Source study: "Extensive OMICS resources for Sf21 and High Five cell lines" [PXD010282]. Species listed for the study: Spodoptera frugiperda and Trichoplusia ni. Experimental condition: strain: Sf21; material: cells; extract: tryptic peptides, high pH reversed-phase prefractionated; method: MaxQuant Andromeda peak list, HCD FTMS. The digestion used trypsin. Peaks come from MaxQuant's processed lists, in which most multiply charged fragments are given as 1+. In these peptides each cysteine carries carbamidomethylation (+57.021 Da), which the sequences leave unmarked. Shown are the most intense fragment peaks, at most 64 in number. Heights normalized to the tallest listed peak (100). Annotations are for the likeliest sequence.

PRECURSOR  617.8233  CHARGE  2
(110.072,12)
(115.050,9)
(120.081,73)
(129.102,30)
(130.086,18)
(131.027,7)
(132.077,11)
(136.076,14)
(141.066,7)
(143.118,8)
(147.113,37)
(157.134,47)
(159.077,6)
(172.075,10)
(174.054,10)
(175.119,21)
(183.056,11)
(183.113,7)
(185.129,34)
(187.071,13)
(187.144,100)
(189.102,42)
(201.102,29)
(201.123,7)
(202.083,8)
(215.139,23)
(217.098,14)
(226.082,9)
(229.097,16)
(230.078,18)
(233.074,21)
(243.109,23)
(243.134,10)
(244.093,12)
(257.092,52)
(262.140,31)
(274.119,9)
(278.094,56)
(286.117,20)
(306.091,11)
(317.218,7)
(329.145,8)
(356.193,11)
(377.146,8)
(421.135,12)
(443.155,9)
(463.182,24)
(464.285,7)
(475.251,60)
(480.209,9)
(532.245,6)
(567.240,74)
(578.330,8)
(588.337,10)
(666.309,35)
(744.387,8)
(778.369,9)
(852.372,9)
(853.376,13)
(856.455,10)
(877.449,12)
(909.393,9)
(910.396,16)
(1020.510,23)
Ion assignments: 187.144 (a2+), 120.081 (immonium F), 147.113 (y1+), 129.102 (y1-H2O+), 215.139 (b2+), 1020.510 (y9+), 130.086 (y1-NH3+), 578.330 (y5+), 317.218 (y3+), 464.285 (y4+)
Rank 1: TLGEQQNFGIK
Assignment confidence: medium, 70%
Neutral mass: 1233.632 Da